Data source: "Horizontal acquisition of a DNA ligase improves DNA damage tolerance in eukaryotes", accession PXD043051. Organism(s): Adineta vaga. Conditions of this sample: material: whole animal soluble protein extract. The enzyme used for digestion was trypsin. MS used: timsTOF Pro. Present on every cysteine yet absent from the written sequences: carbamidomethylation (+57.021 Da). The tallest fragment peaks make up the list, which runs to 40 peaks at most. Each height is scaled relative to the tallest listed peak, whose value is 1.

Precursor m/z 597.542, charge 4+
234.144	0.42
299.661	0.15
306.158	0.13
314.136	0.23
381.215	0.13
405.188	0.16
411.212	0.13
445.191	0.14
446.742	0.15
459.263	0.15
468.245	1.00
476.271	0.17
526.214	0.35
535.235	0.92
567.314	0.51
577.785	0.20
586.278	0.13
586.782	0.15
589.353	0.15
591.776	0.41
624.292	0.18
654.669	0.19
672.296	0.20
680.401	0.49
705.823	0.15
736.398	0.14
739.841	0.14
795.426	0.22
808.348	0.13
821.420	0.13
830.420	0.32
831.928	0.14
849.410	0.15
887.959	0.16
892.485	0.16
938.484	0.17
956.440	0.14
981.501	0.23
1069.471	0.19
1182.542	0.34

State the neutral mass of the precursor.
2386.139 Da, from (m/z − 1.00728) × 4.

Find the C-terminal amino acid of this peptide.
That is lysine (K).

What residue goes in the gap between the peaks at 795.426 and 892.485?
Here the gap is 97.059, a match for proline (P) with its residue mass of 97.053.

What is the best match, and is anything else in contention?
FWAHEHFNLPESPDLVSFSK
Probability: 0.99

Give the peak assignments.
234.144 (y2) | 381.215 (y3) | 468.245 (y4) | 567.314 (y5) | 680.401 (y6) | 795.426 (y7) | 892.485 (y8) | 446.742 (y8 2+) | 405.188 (b3) | 808.348 (b6) | 1069.471 (b8) | 535.235 (b8 2+) | 1182.542 (b9) | 591.776 (b9 2+) | 739.841 (b12-NH3 2+) | 306.158 (a2) | 314.136 (int(PES)) | 526.214 (int(PESPD))

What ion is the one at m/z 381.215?
That peak, m/z 381.215, is y3: the last 3 residues (FSK), charge 1+.